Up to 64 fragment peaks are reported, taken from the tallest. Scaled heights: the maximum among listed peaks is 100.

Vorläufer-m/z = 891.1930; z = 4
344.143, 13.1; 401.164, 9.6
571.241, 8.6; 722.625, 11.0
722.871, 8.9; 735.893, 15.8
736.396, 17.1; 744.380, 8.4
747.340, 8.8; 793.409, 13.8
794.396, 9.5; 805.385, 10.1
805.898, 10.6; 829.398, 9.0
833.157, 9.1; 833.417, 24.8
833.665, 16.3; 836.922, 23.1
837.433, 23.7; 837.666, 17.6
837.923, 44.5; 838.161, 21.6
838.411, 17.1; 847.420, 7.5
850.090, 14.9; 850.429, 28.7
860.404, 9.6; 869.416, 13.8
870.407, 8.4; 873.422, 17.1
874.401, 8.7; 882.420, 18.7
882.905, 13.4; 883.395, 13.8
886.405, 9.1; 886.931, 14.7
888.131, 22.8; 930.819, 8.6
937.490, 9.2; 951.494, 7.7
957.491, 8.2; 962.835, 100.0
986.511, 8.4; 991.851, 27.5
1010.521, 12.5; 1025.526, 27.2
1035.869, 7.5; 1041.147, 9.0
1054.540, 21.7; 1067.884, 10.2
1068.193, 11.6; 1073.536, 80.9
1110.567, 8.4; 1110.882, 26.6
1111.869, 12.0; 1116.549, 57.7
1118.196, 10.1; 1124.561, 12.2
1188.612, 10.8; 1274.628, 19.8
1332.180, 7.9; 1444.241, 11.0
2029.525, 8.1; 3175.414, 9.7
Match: DVEGSTSPQIGDKVEFSISDKQRPGQQVATCVR (confidence 90%)
PTMs: none; Elemental formula: C149H245N45O54S; Theoretical neutral mass: 3560.7529 Da; Share of listed intensity explained: 55%; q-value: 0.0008; From protein: Cold shock domain-containing protein E1 (CSDE1, O75534); Protein's organism: Homo sapiens; Order taken from the database: D1-V2, P8-I10, G11-D12, V14-E15, F16-I18, K21-R33
Identified fragments: 735.89: y13++, 793.41: y14++, 836.92: y15++, 1010.52: y18++, 1124.56: y20++, 1188.61: y21++, 1274.63: y23++, 850.09: y23+++, 962.84: y26+++, 991.85: y27+++, 1025.53: y28+++, 1054.54: y29+++, 1073.54: y30+++, 1116.55: y31+++, 837.67: y31++++, 344.14: b3, 401.16: b4, 571.24: b6-H2O, 883.40: b9-H2O, 886.93: prec-NH3++++, 736.40: y13++ isotope, 837.92: y31++++ isotope, 850.43: y23+++ isotope

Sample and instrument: The origin of the sample is Homo sapiens. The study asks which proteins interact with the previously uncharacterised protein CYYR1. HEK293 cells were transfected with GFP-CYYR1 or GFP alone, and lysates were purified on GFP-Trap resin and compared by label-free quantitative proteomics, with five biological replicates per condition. Sample conditions: strain: HEK293; material: cell lysate; extract: GFP-Trap affinity pull-down. Digested with trypsin. Spectra were recorded on Q Exactive HF-X using HCD fragmentation.